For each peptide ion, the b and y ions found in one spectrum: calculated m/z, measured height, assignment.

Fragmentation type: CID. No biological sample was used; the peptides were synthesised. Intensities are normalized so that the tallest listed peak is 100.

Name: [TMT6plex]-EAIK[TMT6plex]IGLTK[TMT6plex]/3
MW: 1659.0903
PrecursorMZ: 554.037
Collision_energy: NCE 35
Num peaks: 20
188.642 3 y1(2+)
359.213 25 b1
376.276 20 y1
430.250 18 b2
450.800 84 b4(2+)
477.323 38 y2
507.342 91 b5(2+)
535.852 37 b6(2+)
543.334 21 b3
559.389 12 y6(2+)
590.407 18 y3
592.394 48 b7(2+)
615.931 33 y7(2+)
642.918 18 b8(2+)
647.429 79 y4
651.450 100 y8(2+)
760.513 29 y5
900.592 2 b4
1013.676 2 b5
1183.781 2 b7

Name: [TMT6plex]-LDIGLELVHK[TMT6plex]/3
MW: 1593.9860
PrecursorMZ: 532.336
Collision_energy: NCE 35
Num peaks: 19
257.171 50 y2(2+)
306.705 12 y3(2+)
363.247 10 y4(2+)
376.276 48 y1
427.768 3 y5(2+)
458.281 11 b2
484.311 1 y6(2+)
512.821 6 y7(2+)
513.335 100 y2
569.363 9 y8(2+)
571.365 3 b3
610.366 14 b9(2+)
612.403 20 y3
628.387 15 b4
725.487 4 y4
741.471 13 b5
870.513 45 b6
983.597 23 b7
1082.666 18 b8

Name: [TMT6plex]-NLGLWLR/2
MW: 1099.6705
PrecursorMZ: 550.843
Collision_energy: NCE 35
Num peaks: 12
175.119 26 y1
288.203 4 y2
344.213 30 b1
457.297 30 b2
474.282 8 y3
514.319 28 b3
587.366 4 y4
627.403 100 b4
644.388 35 y5
757.472 28 y6
813.482 93 b5
926.566 45 b6

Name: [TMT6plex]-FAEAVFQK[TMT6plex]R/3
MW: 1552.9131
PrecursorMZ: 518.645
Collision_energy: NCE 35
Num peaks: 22
175.119 14 y1
266.692 3 y2(2+)
330.721 4 y3(2+)
377.239 15 b1
404.256 12 y4(2+)
448.276 19 b2
453.790 5 y5(2+)
489.308 100 y6(2+)
532.377 3 y2
553.830 7 y7(2+)
577.318 72 b3
589.348 29 y8(2+)
648.355 67 b4
660.435 5 y3
690.408 80 b8(2+)
747.424 65 b5
807.504 8 y4
894.492 9 b6
906.572 2 y5
977.609 2 y6
1022.551 5 b7
1177.689 1 y8

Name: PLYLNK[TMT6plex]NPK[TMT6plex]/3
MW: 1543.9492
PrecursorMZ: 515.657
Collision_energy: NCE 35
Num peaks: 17
188.642 2 y1(2+)
211.144 7 b2
237.168 2 y2(2+)
374.207 13 b3
376.276 42 y1
473.328 100 y2
479.800 96 b6(2+)
487.292 16 b4
529.840 87 y5(2+)
536.821 24 b7(2+)
585.348 20 b8(2+)
586.382 48 y6(2+)
587.371 25 y3
601.334 9 b5
667.913 71 y7(2+)
724.456 9 y8(2+)
958.592 1 b6

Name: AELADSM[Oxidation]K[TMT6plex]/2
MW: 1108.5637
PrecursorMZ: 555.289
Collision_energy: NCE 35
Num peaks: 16
201.087 9 b2
314.171 13 b3
363.189 9 y4(2+)
376.276 20 y1
385.208 10 b4
398.707 6 y5(2+)
455.249 55 y6(2+)
500.235 13 b5
519.771 18 y7(2+)
523.311 100 y2
587.267 6 b6
610.343 21 y3
725.370 29 y4
734.303 8 b7
796.407 24 y5
909.491 4 y6

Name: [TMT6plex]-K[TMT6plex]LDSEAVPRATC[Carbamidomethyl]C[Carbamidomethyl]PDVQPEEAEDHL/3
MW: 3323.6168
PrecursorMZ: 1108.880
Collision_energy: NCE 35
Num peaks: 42
384.188 2 y3
408.273 3 b3(2+)
516.310 2 b5(2+)
551.829 3 b6(2+)
584.267 4 y5
587.428 7 b1
601.363 5 b7(2+)
700.512 2 b2
713.310 3 y6
727.940 2 b9(2+)
763.459 2 b10(2+)
813.983 2 b11(2+)
815.539 35 b3
842.353 2 y7
849.840 2 y14(2+)
893.998 3 b12(2+)
900.364 2 y15(2+)
902.571 2 b4
939.405 32 y8
974.013 6 b13(2+)
1013.933 5 y17(2+)
1022.540 3 b14(2+)
1031.614 14 b5
1062.460 12 y18(2+)
1067.464 3 y9
1080.053 94 b15(2+)
1129.587 23 b16(2+)
1147.512 7 y20(2+)
1166.532 17 y10
1193.617 100 b17(2+)
1201.719 13 b7
1242.143 3 b18(2+)
1255.550 16 y22(2+)
1298.772 1 b8
1306.664 17 b19(2+)
1369.605 2 y24(2+)
1371.186 11 b20(2+)
1378.612 6 y12
1406.704 7 b21(2+)
1471.225 10 b22(2+)
1528.739 44 b23(2+)
1799.721 1 y15

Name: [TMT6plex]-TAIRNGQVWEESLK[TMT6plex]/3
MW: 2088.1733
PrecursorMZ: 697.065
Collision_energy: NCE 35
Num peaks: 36
245.184 3 y2(2+)
331.218 13 b1
336.224 8 b4(2+)
376.276 100 y1
393.245 8 b5(2+)
402.255 13 b2
421.756 16 b6(2+)
485.785 42 b7(2+)
489.360 34 y2
510.782 5 y6(2+)
515.339 24 b3
535.319 34 b8(2+)
560.316 5 y7(2+)
576.392 92 y3
624.345 8 y8(2+)
628.359 87 b9(2+)
652.856 18 y9(2+)
671.440 13 b4
705.434 61 y4
757.402 100 b11(2+)
785.483 11 b5
787.928 13 y11(2+)
800.918 55 b12(2+)
834.477 68 y5
842.505 18 b6
844.470 26 y12(2+)
857.460 61 b13(2+)
879.989 50 y13(2+)
970.563 13 b7
1020.556 39 y6
1069.632 24 b8
1119.625 11 y7
1255.711 8 b9
1384.753 3 b10
1418.748 5 y10
1513.796 3 b11

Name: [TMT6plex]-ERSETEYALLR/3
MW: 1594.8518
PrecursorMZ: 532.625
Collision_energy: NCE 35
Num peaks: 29
175.119 17 y1
258.161 7 b2(2+)
288.203 5 y2
301.677 5 b3(2+)
318.197 2 y5(2+)
359.213 4 b1
366.198 25 b4(2+)
401.287 13 y3
416.722 6 b5(2+)
433.243 2 y7(2+)
472.324 25 y4
481.243 33 b6(2+)
515.314 6 b2
541.280 2 y9(2+)
562.775 20 b7(2+)
598.293 81 b8(2+)
602.346 1 b3
619.330 4 y10(2+)
635.388 36 y5
654.835 100 b9(2+)
711.377 29 b10(2+)
731.389 2 b4
764.430 10 y6
865.478 13 y7
961.479 2 b6
994.520 2 y8
1081.552 2 y9
1195.579 5 b8
1308.663 3 b9

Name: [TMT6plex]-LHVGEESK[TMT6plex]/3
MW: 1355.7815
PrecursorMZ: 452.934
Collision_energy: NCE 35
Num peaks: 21
232.158 5 y2(2+)
240.660 16 b2(2+)
290.194 16 b3(2+)
296.679 2 y3(2+)
318.705 42 b4(2+)
343.254 18 b1
361.200 3 y4(2+)
376.276 60 y1
383.226 81 b5(2+)
389.711 3 y5(2+)
439.245 42 y6(2+)
463.308 74 y2
480.313 100 b2
491.264 25 b7(2+)
507.775 2 y7(2+)
579.382 24 b3
592.350 49 y3
636.403 11 b4
721.393 12 y4
765.446 4 b5
778.414 29 y5

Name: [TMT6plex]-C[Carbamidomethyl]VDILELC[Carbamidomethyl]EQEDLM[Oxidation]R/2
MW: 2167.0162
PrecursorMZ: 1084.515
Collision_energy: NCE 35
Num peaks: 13
390.201 11 b1
604.296 100 b3
605.266 11 y9(2+)
717.380 33 b4
830.464 33 b5
959.507 56 b6
1072.591 11 b7
1209.524 11 y9
1338.566 11 y10
1361.664 11 b9
1451.651 11 y11
1564.734 22 y12
1733.792 33 b12

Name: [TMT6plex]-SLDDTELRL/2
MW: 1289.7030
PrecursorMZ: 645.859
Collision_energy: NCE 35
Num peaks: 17
288.203 17 y2
317.202 5 b1
373.706 3 y6(2+)
401.287 100 y3
430.286 3 b2
487.761 3 y8(2+)
530.330 2 y4
545.313 45 b3
580.311 30 b8(2+)
631.377 67 y5
660.340 73 b4
746.404 35 y6
761.388 7 b5
861.431 5 y7
890.430 68 b6
974.515 3 y8
1003.515 8 b7